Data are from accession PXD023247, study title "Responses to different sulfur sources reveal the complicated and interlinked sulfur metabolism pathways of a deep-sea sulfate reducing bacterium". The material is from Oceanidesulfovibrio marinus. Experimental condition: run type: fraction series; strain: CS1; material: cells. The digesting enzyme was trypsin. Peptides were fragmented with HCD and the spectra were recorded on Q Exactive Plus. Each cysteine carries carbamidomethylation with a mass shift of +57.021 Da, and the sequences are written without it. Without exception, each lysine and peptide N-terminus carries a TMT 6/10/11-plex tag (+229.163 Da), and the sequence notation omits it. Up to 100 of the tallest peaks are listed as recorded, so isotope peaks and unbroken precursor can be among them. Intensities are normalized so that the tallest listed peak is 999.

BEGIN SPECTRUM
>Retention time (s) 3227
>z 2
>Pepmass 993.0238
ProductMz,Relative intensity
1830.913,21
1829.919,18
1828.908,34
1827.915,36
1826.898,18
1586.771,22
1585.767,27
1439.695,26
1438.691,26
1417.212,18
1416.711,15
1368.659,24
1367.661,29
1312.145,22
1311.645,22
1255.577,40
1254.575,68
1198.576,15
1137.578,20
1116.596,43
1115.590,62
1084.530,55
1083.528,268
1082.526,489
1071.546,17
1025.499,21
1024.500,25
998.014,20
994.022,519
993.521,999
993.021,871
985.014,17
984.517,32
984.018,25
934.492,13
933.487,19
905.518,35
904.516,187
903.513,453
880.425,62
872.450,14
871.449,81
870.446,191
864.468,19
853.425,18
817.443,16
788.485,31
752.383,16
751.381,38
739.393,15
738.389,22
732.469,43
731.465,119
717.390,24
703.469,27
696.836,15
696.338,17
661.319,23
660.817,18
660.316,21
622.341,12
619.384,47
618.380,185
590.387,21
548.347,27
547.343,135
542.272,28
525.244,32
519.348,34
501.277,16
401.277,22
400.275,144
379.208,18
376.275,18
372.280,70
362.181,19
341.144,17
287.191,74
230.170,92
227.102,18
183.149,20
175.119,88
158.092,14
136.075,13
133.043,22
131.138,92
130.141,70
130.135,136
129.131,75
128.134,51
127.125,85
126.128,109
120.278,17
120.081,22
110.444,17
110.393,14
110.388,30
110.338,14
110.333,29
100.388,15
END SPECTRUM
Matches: {"GLFAIGDPDQSIYGFR": "confident"}
PTMs: only the fixed ones | Chemical formula: C89[13C]4H138N21[15N]O26 | Calculated mass: 1984.0257 Da | Mass error: +3.7 ppm | Intensity explained: 88% | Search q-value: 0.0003 | Neutral mass: 1984.033 Da
Peak assignments: 175.119 is y1; 379.208 is y3; 542.272 is y4; 870.446 is y7; 1082.526 is y9; 1254.575 is y11; 1367.661 is y12; 1438.691 is y13; 1585.767 is y14; 287.191 is b1; 400.275 is b2; 547.343 is b3; 618.380 is b4; 731.465 is b5; 788.485 is b6; 903.513 is b7; 1115.590 is b9; 158.092 is y1-17; 362.181 is y3-17; 525.244 is y4-17; 853.425 is y7-17; 372.280 is a2; 519.348 is a3; 590.387 is a4; 703.469 is a5; 984.018 is p-18(2+); 993.021 is p(2+); 341.144 is PDQ internal; 120.081 is F immonium; 136.075 is Y immonium; 230.170 is intact tag; 126.128 is tag reporter; 127.125 is tag reporter; 128.134 is tag reporter; 129.131 is tag reporter; 130.135 is tag reporter; 130.141 is tag reporter; 131.138 is tag reporter; 401.277 is b2 isotope; 548.347 is b3 isotope; 619.384 is b4 isotope; 732.469 is b5 isotope; 871.449 is y7 isotope; 872.450 is y7 2nd isotope; 904.516 is b7 isotope; 905.518 is b7 2nd isotope; 984.517 is p-18(2+) isotope; 985.014 is p-18(2+) 2nd isotope; 993.521 is p(2+) isotope; 994.022 is p(2+) 2nd isotope; 1083.528 is y9 isotope; 1084.530 is y9 2nd isotope; 1116.596 is b9 isotope; 1255.577 is y11 isotope; 1368.659 is y12 isotope; 1439.695 is y13 isotope; 1586.771 is y14 isotope